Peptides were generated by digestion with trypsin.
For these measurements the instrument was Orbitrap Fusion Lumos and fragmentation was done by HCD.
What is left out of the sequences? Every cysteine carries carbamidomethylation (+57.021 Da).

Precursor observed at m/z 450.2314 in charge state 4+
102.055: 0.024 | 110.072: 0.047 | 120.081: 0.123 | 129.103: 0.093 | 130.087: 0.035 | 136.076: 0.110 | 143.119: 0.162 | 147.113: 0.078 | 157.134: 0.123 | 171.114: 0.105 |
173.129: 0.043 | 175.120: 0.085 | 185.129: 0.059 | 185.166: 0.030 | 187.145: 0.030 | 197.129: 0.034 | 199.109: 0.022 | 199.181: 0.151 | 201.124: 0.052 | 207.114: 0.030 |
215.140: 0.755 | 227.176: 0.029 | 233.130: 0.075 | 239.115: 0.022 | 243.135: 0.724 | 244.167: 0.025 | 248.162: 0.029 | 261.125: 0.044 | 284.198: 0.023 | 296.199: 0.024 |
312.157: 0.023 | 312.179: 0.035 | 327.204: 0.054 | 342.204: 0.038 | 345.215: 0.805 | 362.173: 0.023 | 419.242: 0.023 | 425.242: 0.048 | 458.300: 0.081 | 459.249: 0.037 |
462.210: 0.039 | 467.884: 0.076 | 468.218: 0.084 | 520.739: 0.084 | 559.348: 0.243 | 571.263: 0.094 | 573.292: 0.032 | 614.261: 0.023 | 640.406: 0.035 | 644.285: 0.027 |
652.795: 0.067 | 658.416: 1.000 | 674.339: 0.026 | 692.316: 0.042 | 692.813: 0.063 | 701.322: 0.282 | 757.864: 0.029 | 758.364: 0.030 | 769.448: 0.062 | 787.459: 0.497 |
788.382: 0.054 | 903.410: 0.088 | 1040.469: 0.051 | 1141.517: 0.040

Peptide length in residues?
The peptide has 15 residues.

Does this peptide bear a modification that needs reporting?
Nope.

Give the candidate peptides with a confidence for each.
VAIIPYTHDNTNFHR, probability 0.99

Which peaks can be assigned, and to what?
175.120: y1
312.179: y2
459.249: y3
573.292: y4
674.339: y5
788.382: y6
903.410: y7
1040.469: y8
520.739: y8++
1141.517: y9
571.263: y9++
652.795: y10++
701.322: y11++
467.884: y11+++
757.864: y12++
171.114: b2
284.198: b3
644.285: y10-NH3++
692.316: y11-H2O++
692.813: y11-NH3++
143.119: a2
362.173: internal-PYT
614.261: internal-PYTHD
110.072: immonium H
120.081: immonium F
136.076: immonium Y
468.218: y11+++ iso1
758.364: y12++ iso1

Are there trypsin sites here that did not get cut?
Missed sites: 0.